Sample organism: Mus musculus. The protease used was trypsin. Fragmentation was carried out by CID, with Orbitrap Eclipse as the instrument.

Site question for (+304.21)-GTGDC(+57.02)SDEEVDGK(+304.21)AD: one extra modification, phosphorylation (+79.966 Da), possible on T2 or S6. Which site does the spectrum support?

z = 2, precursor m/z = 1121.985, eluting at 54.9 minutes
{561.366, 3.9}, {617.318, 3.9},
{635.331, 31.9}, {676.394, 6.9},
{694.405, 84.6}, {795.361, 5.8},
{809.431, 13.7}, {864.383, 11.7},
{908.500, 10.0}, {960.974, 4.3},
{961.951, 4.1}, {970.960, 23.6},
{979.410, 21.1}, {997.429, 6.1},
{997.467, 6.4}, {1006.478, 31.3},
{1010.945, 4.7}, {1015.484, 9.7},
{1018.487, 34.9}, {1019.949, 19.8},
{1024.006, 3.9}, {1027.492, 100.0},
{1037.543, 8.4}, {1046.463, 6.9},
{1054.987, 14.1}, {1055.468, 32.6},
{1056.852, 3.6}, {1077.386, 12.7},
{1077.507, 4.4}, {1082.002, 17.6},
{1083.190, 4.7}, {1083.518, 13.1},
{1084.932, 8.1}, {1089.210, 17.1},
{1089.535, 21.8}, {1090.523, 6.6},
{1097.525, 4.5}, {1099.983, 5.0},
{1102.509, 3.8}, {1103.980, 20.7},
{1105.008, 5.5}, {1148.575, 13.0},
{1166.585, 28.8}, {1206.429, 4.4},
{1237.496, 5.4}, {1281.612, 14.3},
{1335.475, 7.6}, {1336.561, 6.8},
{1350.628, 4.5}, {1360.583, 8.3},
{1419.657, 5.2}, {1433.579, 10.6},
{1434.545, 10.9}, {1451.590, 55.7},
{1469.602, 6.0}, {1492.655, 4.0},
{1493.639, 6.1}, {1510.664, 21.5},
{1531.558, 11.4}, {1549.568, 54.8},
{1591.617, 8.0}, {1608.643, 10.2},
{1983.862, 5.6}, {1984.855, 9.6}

The signal assigned to b(4) at 635.331, b(5) at 795.361 and y(11) at 1608.643 is compatible with S6 and not with T2. The site turns out to be S6: (+304.21)-GTGDC(+57.02)S(+79.97)DEEVDGK(+304.21)AD.

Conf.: secure
Fragment assignments: int GK(+304.21)A 561.366; b(4)-H2O 617.318; b(4) 635.331; y(4)-H2O 676.394; y(4) 694.405; b(5) 795.361; y(5) 809.431; b(6)-H3PO4 864.383; y(6) 908.500; b(13)-H3PO4++ 970.960; b(7)-H3PO4 979.410; b(14)-H3PO4++ 1006.478; b(13)-H2O++ 1010.945; b(13)++ 1019.949; y(7) 1037.543; b(14)-H2O++ 1046.463; b(14)++ 1055.468; b(7) 1077.386; y(8)-H2O 1148.575; y(8) 1166.585; b(8) 1206.429; b(9)-H3PO4 1237.496; y(9) 1281.612; b(9) 1335.475; b(10)-H3PO4 1336.561; y(10)-H3PO4 1350.628; b(10) 1434.545; b(11)-H3PO4 1451.590; y(11)-H3PO4 1510.664; b(11)-H2O 1531.558; b(11) 1549.568; y(11)-NH3 1591.617; y(11) 1608.643